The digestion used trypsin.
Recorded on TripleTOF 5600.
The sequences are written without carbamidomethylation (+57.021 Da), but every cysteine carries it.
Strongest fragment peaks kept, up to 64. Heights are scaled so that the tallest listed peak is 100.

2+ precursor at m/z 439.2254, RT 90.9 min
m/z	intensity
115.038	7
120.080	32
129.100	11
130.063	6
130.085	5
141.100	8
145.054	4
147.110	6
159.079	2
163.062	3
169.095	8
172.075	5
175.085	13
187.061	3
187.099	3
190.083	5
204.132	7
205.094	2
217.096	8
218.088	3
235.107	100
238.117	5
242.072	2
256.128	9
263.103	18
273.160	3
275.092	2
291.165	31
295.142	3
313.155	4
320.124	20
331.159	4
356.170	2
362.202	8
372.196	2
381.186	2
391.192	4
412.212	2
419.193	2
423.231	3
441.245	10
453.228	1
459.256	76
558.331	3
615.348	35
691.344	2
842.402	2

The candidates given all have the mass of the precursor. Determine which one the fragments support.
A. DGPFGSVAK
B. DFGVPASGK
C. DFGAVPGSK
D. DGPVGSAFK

Final answer: B, DFGVPASGK.

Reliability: secure
Interpreted peaks: 120.080 = imm(F); 130.085 = y1-NH3+; 147.110 = y1+; 169.095 = internal PA; 204.132 = y2+; 235.107 = a2+; 238.117 = internal PAS-H2O; 256.128 = internal PAS; 263.103 = b2+; 273.160 = y3-H2O+; 291.165 = y3+; 320.124 = b3+; 362.202 = y4+; 419.193 = b4+; 441.245 = y5-H2O+; 459.256 = y5+; 558.331 = y6+; 615.348 = y7+